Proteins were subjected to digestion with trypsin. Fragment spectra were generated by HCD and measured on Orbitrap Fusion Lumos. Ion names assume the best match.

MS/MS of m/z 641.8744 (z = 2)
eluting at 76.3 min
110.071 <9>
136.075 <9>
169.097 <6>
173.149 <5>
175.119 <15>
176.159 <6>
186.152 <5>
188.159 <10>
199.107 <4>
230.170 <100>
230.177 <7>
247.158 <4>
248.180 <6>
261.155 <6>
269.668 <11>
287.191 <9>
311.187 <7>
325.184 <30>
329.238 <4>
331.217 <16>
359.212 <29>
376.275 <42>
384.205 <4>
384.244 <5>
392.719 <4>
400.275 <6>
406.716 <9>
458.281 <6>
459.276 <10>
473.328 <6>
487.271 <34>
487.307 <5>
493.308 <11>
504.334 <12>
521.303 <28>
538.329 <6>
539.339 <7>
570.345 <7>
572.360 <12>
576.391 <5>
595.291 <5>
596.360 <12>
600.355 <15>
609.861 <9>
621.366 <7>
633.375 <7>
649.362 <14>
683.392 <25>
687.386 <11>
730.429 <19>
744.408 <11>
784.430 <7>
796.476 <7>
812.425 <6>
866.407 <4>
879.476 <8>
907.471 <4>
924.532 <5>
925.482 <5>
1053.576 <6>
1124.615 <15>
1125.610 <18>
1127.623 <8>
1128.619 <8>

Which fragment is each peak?
- 230.170: cleaved tag
- 376.275: y1
- 487.271: b2
- 359.212: b1
- 683.392: y4
- 331.217: a1
- 600.355: b3
- 596.360: y3
- 572.360: a3
- 687.386: b4
- 744.408: b5
- 459.276: a2
- 136.075: immonium Y
- 879.476: a6
- 796.476: y5
- 539.339: y2
- 924.532: y6
- 907.471: b6

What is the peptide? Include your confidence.
(tmt)-EQLSGYK(tmt)
P(correct): 99%